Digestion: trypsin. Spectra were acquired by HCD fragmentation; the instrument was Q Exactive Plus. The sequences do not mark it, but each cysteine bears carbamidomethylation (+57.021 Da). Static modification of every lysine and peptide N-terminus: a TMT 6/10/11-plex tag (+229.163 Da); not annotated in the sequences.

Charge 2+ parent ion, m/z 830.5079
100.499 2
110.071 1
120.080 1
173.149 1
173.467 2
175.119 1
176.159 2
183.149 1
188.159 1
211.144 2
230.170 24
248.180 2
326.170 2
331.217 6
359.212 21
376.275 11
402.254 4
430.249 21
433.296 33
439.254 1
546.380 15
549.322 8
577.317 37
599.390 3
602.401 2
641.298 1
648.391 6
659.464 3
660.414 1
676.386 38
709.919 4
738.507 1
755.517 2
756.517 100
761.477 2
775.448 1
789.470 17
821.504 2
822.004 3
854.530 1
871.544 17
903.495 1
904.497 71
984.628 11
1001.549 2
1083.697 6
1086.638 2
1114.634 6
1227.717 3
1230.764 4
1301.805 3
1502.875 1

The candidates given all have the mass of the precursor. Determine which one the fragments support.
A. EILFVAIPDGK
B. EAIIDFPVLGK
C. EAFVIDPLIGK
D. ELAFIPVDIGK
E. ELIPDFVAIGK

Option C: EAFVIDPLIGK.

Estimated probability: 99%
Peak labels: 120.08 [immonium F] | 183.15 [internal-PL-CO] | 211.14 [internal-PL] | 230.17 [tag ion] | 326.17 [internal-IDP] | 331.22 [a1] | 359.21 [b1] | 376.28 [y1] | 402.25 [a2] | 430.25 [b2] | 433.30 [y2] | 439.25 [internal-IDPL] | 546.38 [y3] | 549.32 [a3] | 577.32 [b3] | 648.39 [a4] | 659.46 [y4] | 676.39 [b4] | 756.52 [y5] | 761.48 [a5] | 789.47 [b5] | 821.50 [precursor-H2O^2+] | 822.00 [precursor-H2O^2+ M+1] | 871.54 [y6] | 904.50 [b6] | 984.63 [y7] | 1001.55 [b7] | 1083.70 [y8] | 1086.64 [a8] | 1114.63 [b8] | 1227.72 [b9] | 1230.76 [y9] | 1301.81 [y10]